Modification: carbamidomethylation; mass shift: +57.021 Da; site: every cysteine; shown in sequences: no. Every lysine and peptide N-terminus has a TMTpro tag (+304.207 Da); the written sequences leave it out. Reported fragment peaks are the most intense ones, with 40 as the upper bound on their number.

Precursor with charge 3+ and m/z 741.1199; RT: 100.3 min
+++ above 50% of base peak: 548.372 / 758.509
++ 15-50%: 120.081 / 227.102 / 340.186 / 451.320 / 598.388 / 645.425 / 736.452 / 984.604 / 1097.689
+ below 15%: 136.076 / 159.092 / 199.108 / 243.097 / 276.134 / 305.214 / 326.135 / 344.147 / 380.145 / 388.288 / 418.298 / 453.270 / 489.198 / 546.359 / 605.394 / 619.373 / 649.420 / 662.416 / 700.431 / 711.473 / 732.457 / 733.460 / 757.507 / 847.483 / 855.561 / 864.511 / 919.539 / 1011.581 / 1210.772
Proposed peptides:
#1 LQVLPELLFQSTPK (99%)
PTMs: only the fixed ones
Calculated monoisotopic mass: 2220.3379 Da
Mass error: -0.0 ppm
Matched intensity: 79%
Cleavages seen: 13 of 13
Protein: Slit homolog 3 protein (Slit3, O88280)
Species: Rattus norvegicus
Observed mass: 2220.338 Da
Labelled peaks: 758.51 is b(4); 548.37 is y(2); 645.43 is b(3); 984.60 is b(6); 451.32 is y(1); 227.10 is int. PE; 1097.69 is b(7); 340.19 is int. LPE; 736.45 is y(4); 120.08 is imm(F); 546.36 is b(2); 1210.77 is b(8); 649.42 is y(3); 418.30 is b(1); 619.37 is y(8)++; 864.51 is y(5); 276.13 is int. FQ; 305.21 is intact tag; 453.27 is int. LPEL; 199.11 is int. TP; 847.48 is y(5)-NH3; 1011.58 is y(6); 855.56 is b(5)

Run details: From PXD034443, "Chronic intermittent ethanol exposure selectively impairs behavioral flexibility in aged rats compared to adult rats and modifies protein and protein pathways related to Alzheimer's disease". The sample analysed here came from Rattus norvegicus. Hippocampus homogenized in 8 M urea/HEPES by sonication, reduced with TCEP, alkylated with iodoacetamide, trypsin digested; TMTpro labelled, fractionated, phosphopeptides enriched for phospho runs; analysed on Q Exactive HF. Experimental condition: material: hippocampus; time: aged (70 weeks old at start); tmt mix: ethanol gavage and water gavage rats; fraction: 22. Cleavage enzyme: trypsin. Measured on Q Exactive HF.